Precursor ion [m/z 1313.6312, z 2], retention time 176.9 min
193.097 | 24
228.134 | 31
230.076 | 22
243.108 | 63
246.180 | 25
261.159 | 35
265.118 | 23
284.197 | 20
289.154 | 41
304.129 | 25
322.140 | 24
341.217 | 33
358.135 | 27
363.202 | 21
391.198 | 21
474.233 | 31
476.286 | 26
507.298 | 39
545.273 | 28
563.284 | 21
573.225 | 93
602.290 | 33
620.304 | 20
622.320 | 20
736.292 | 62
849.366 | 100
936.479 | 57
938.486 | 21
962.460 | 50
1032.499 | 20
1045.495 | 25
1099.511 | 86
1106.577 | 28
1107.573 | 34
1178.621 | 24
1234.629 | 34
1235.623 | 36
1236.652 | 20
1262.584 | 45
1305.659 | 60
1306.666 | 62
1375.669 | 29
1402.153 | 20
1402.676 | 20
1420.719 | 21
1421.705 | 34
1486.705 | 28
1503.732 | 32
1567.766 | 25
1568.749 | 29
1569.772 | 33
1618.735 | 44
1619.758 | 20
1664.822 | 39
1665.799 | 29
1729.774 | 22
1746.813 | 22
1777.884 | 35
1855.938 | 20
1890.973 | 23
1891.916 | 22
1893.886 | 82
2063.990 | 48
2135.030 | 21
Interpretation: AVGTYAGIFQDQLYHILYSQDSH
Confidence: 95%
Mods: none
Elemental formula: C120H172N30O37
Calculated monoisotopic mass: 2625.2500 Da
Bonds covered: 17 of 22
Precursor neutral mass: 2625.248 Da
Order not shown by the fragments: A1-G3, T4-Y5, S19-Q20, S22-H23
Annotated peaks:
- 243.108: y2
- 358.135: y3
- 573.225: y5
- 736.292: y6
- 849.366: y7
- 962.460: y8
- 1099.511: y9
- 1262.584: y10
- 1375.669: y11
- 1503.732: y12
- 1618.735: y13
- 1746.813: y14
- 1893.886: y15
- 2063.990: y17
- 1032.499: y17 2+
- 2135.030: y18
- 228.134: b3
- 563.284: b6
- 620.304: b7
- 1664.822: b15
- 1777.884: b16
- 1890.973: b17
- 1486.705: y12-NH3
- 1729.774: y14-NH3
- 474.233: b5-H2O
- 545.273: b6-H2O
- 602.290: b7-H2O
- 261.159: int IF
- 265.118: int TY
- 304.129: int GTY-H2O
- 322.140: int GTY

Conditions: The sample material stems from Danio rerio. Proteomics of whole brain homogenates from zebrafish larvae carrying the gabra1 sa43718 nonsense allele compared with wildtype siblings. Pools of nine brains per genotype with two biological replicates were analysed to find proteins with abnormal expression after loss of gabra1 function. Sample details: material: whole brain homogenate. The digestion used trypsin. Acquired on Q Exactive.